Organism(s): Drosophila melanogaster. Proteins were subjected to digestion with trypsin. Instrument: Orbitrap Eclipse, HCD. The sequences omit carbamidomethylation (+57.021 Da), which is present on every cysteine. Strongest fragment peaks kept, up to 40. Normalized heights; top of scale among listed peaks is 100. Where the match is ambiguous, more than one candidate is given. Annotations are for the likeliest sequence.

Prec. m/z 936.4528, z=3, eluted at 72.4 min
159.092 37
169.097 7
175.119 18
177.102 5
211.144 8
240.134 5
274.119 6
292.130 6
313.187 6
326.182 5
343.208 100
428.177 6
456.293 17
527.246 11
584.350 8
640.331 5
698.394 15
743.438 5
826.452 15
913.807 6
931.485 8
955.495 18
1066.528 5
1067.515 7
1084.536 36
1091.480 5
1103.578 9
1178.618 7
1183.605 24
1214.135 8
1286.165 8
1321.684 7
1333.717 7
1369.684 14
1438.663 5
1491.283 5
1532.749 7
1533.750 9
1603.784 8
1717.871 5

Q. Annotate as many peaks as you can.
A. 175.12 = y1, 343.21 = y3, 456.29 = y4, 584.35 = y5, 698.39 = y6, 826.45 = y7, 955.50 = y8, 1084.54 = y9, 1183.61 = y10, 1369.68 = y11, 1532.75 = y12, 1603.78 = y13, 292.13 = b3, 1091.48 = b10, 1438.66 = b13, 326.18 = y3-NH3, 1066.53 = y9-H2O, 1067.52 = y9-NH3, 274.12 = b3-H2O, 177.10 = a2, 169.10 = internal PA, 211.14 = internal IP, 428.18 = internal PTDN, 527.25 = internal PTDNV, 640.33 = internal PTDNVI, 159.09 = imm(W), 1533.75 = y12 isotope

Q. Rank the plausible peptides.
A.
1. GFSWSPTDNVIAYWVEEQNQIPAR - 99%

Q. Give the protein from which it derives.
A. Eukaryotic translation initiation factor 3 subunit B (eIF3b, Q0E940), residues 341 to 364.